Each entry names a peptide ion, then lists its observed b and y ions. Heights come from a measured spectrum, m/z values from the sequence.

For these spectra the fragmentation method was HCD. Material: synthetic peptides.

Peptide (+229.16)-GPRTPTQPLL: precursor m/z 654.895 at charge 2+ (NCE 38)
132.102(30) [y1]
245.186(180) [y2]
287.192(70) [b1]
342.239(400) [y3]
384.244(30) [b2]
420.250(140) [b6 2+]
484.280(999) [b7 2+]
532.806(889) [b8 2+]
540.346(40) [b3]
589.348(549) [b9 2+]
641.393(40) [b4]
668.398(20) [y6]
839.494(130) [b6]
967.552(500) [b7]
1022.599(50) [y9]

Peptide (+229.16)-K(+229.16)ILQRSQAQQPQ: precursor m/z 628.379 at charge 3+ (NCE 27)
147.076(60) [y1]
244.129(759) [y2]
350.760(20) [b2 2+]
372.188(20) [y3]
407.302(10) [b3 2+]
549.382(10) [b5 2+]
656.927(40) [b7 2+]
692.445(40) [b8 2+]
756.475(210) [b9 2+]
820.504(999) [b10 2+]
1070.534(10) [y9]

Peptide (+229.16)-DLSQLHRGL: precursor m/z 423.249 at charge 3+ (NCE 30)
132.102(50) [y1]
189.123(10) [y2]
241.645(260) [y4 2+]
298.187(140) [y5 2+]
362.217(50) [y6 2+]
405.733(30) [y7 2+]
458.281(529) [b2]
462.275(60) [y8 2+]
482.283(999) [y4]
540.312(20) [b7 2+]
545.313(430) [b3]
568.822(30) [b8 2+]
595.367(470) [y5]
673.372(400) [b4]
723.426(70) [y6]
786.456(70) [b5]
810.458(10) [y7]

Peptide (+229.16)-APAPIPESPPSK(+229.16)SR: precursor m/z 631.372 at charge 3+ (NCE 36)
175.119(160) [y1]
262.151(20) [y2]
301.207(559) [b1]
398.260(30) [b2]
402.250(40) [y5 2+]
450.777(350) [y6 2+]
469.297(739) [b3]
494.293(500) [y7 2+]
566.350(60) [b4]
607.341(999) [y9 2+]
663.883(20) [y10 2+]
679.434(569) [b5]
706.441(20) [y4]
712.409(310) [y11 2+]
747.927(50) [y12 2+]
796.454(410) [y13 2+]
803.494(150) [y5]
900.546(270) [y6]
905.529(130) [b7]
987.578(150) [y7]
992.561(90) [b8]
1116.621(100) [y8]
1213.674(789) [y9]
1326.758(30) [y10]
1423.811(50) [y11]

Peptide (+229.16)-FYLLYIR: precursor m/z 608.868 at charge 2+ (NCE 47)
175.119(999) [y1]
288.203(120) [y2]
377.239(659) [b1]
451.266(80) [y3]
540.302(879) [b2]
564.350(60) [y4]
653.386(709) [b3]
677.434(50) [y5]
766.470(210) [b4]
840.498(60) [y6]
929.533(10) [b5]